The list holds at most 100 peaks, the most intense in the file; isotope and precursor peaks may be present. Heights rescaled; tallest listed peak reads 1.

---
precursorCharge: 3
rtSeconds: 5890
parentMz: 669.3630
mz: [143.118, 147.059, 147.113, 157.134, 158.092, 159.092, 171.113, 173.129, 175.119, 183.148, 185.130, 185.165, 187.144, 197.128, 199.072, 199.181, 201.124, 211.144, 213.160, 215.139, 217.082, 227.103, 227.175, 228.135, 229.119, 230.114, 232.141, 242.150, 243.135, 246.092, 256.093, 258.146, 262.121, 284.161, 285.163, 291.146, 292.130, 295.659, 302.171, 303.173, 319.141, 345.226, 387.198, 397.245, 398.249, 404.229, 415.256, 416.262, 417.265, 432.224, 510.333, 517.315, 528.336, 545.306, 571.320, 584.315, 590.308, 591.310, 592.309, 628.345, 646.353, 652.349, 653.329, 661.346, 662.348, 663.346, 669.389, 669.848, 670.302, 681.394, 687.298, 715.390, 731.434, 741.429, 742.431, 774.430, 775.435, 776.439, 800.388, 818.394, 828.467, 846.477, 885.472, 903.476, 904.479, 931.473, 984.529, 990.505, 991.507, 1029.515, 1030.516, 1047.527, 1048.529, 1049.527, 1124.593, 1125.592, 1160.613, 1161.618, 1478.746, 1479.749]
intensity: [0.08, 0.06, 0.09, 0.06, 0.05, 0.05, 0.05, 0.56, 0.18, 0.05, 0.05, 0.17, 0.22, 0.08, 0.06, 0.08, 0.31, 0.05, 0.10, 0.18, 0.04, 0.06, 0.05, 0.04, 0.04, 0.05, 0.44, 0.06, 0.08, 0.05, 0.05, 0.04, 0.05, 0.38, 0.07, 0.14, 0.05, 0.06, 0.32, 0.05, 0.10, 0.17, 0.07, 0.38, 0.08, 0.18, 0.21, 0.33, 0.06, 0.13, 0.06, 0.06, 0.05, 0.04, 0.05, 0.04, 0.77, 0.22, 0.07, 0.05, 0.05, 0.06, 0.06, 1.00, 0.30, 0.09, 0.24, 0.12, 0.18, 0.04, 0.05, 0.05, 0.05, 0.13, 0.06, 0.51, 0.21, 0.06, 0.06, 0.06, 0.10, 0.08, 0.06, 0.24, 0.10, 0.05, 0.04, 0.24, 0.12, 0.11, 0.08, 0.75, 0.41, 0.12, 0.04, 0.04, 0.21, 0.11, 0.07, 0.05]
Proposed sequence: SITIIGGGFLGSELAC[Propionamide]ALGR
How sure: fairly confident
Modifications: propionamide on C16
Formula: C88H148N24O27S
Theoretical neutral mass: 2005.0666 Da
Bonds covered: 15 of 19
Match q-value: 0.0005
Protein match: Apoptosis-inducing factor 1, mitochondrial (AIFM1, O95831)
Residues: 302-321
Species: Homo sapiens
Order not shown by the fragments: S1-I2, G6-F9
Identified fragments: 175.119 [y1], 232.141 [y2], 345.226 [y3], 416.262 [y4], 590.308 [y5], 295.659 [y5++], 661.346 [y6], 774.430 [y7], 903.476 [y8], 990.505 [y9], 1047.527 [y10], 1160.613 [y11], 1478.746 [y15], 201.124 [b2], 302.171 [b3], 415.256 [b4], 528.336 [b5], 846.477 [b9], 158.092 [y1-NH3], 398.249 [y4-H2O], 1029.515 [y10-H2O], 284.161 [b3-H2O], 397.245 [b4-H2O], 510.333 [b5-H2O], 681.394 [b8-H2O], 828.467 [b9-H2O], 173.129 [a2], 143.118 [IG-CO internal], 157.134 [LA-CO internal], 171.113 [IG internal], 185.130 [LA internal], 187.144 [IT-CO internal], 197.128 [IT-H2O internal], 199.072 [SE-H2O internal], 199.181 [II-CO internal], 215.139 [IT internal], 217.082 [SE internal], 227.175 [II internal], 228.135 [IGG internal], 242.150 [ALG internal], 243.135 [EL internal], 246.092 [AC[Propionamide] internal], 258.146 [LGS internal], 262.121 [GGF internal], 319.141 [GGGF internal], 285.163 [b3-H2O iso1], 303.173 [b3 iso1], 417.265 [y4 iso1], 591.310 [y5 iso1], 592.309 [y5 iso2], 662.348 [y6 iso1], 663.346 [y6 iso2], 775.435 [y7 iso1], 776.439 [y7 iso2], 904.479 [y8 iso1], 991.507 [y9 iso1], 1030.516 [y10-H2O iso1], 1048.529 [y10 iso1], 1049.527 [y10 iso2], 1161.618 [y11 iso1], 1479.749 [y15 iso1]

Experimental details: The sample was taken from Homo sapiens. Sample conditions: material: cells; extract: anti-Flag immunoprecipitation. Protein digestion was performed with trypsin. Data were collected with HCD fragmentation on Q Exactive HF.